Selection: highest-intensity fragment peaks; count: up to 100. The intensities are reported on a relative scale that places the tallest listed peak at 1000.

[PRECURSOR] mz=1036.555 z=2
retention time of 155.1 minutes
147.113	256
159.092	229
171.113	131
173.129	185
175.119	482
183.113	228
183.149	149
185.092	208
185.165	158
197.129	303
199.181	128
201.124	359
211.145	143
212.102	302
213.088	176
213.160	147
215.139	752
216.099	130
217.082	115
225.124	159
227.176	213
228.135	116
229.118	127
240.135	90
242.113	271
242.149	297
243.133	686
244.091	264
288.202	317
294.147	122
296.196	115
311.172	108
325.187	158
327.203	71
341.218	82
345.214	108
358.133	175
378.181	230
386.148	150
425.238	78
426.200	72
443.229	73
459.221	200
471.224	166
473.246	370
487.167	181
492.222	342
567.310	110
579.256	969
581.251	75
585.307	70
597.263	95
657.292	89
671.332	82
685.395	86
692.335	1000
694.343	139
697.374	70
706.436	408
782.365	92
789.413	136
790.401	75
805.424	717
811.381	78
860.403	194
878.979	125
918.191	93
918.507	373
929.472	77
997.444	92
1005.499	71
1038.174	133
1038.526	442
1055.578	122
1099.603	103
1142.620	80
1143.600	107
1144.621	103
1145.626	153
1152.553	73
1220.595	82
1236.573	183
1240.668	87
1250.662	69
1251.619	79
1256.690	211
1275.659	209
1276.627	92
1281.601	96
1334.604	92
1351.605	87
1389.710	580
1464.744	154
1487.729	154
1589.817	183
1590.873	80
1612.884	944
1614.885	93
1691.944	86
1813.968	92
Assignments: y1 at 147.113 | y3 at 378.181 | y4 at 492.222 | y5 at 579.256 | y6 at 692.335 | y7 at 805.424 | y8 at 918.507 | y10 at 1145.626 | b2 at 243.133 | y2-NH3 at 201.124 | b2-H2O at 225.124 | b5-H2O at 567.310 | b11-NH3 at 1250.662 | a2 at 215.139 | internal NII at 341.218 | internal NEN at 358.133
Peptide candidates:
1. ELIQTVNENIIILSNC[+57.0215]AK, very high, 99%
Explained intensity: 32%
Backbone bonds with an ion: 9 of 17
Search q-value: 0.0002
From protein: Calcium-binding protein 39-like (G4VB16)
Order not shown by the fragments: E1-L2, I3-E8, N9-I10, C16-A17

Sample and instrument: The sample analysed here came from Schistosoma mansoni. Conditions of this sample: material: male posterior third (back end); time: adult, 45 days after mouse infection; sex: male. The protein sample was treated with trypsin for digestion.